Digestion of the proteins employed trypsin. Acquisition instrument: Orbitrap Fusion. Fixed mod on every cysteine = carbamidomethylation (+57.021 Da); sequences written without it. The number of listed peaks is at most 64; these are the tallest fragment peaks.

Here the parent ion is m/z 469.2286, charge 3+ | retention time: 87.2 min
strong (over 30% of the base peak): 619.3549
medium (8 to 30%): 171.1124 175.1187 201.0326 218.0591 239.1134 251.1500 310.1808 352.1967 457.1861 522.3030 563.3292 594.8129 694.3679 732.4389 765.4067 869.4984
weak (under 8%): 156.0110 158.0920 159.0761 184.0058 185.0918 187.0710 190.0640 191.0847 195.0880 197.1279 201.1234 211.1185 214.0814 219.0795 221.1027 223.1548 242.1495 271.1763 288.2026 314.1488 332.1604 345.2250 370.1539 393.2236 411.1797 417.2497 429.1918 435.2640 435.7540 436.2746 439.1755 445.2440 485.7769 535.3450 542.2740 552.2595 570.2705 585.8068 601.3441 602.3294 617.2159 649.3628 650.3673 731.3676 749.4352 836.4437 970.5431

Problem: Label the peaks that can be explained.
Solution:
ion	m/z
y1-17	158.0920
y1	175.1187
internal-PS	185.0918
a2	190.0640
internal-SM-28	191.0847
internal-TH-28	211.1185
b2	218.0591
internal-SM	219.0795
internal-TH-18	221.1027
internal-HL-28	223.1548
internal-TH	239.1134
internal-HL	251.1500
y2-17	271.1763
y2	288.2026
y5^2	310.1808
internal-PSF-18	314.1488
internal-PSF	332.1604
internal-THL	352.1967
internal-MTH	370.1539
internal-LPSF	445.2440
internal-SMTH	457.1861
y8^2	485.7769
y4	522.3030
y10-18^2	585.8068
y10^2	594.8129
y5-18	601.3441
y5-17	602.3294
y5	619.3549
y6	732.4389
y7	869.4984
y8	970.5431

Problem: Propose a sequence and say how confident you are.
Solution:
#1 GCSMTHLPSFIR, probability 99%
Apparently also in the isolation window: VAAMGLFAR (2+, m/z 468.26): b2 171.1124, b3 242.1495, y3 393.2236, y5 563.3292, y6 694.3679, y7 765.4067, y8 836.4437